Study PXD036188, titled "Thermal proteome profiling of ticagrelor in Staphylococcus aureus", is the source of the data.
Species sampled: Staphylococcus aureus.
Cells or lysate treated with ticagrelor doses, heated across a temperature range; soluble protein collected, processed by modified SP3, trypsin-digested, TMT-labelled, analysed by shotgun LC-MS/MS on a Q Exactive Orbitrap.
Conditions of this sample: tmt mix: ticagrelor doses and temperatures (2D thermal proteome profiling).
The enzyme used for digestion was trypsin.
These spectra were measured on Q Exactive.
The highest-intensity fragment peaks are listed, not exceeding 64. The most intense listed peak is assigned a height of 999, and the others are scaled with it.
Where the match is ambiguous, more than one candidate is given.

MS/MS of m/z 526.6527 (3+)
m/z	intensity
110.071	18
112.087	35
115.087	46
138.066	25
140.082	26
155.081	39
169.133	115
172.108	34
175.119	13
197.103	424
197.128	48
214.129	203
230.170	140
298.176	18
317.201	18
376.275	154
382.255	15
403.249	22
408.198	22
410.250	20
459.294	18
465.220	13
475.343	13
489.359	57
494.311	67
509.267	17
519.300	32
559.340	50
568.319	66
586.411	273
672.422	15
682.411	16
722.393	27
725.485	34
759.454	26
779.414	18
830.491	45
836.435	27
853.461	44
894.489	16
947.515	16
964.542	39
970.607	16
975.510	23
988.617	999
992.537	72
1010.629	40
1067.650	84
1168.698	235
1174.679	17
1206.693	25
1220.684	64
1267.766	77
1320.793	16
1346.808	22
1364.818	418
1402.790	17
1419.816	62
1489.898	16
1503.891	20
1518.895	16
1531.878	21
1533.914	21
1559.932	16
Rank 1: GRPVTGPGNRPLK[TMT6plex] - 99%
Molecular formula: C66[13C]4H121N22[15N]O18 | Calculated mass: 1576.9364 Da | Precursor error: -0.1 ppm | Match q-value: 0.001 | Precursor neutral mass: 1576.936 Da | Residues whose order the peaks leave open: G1-R2, P7-G8
Explained peaks:
m/z 112.09: imm R-NH3
m/z 155.08: internal GP
m/z 169.13: internal PV-CO
m/z 197.10: b(2)-NH3
m/z 197.13: internal PV
m/z 214.13: b(2)
m/z 230.17: whole tag
m/z 298.18: internal PVT
m/z 376.28: y(1)
m/z 382.26: a(4)
m/z 410.25: b(4)
m/z 489.36: y(2)
m/z 509.27: internal PVTGPG
m/z 568.32: b(6)
m/z 586.41: y(3)
m/z 722.39: b(8)
m/z 725.49: y(4)-NH3
m/z 836.44: b(9)
m/z 964.54: a(10)
m/z 975.51: b(10)-NH3
m/z 992.54: b(10)
m/z 1010.63: y(7)
m/z 1067.65: y(8)
m/z 1168.70: y(9)
m/z 1267.77: y(10)
m/z 1346.81: y(11)-H2O
m/z 1364.82: y(11)
m/z 1503.89: y(12)-NH3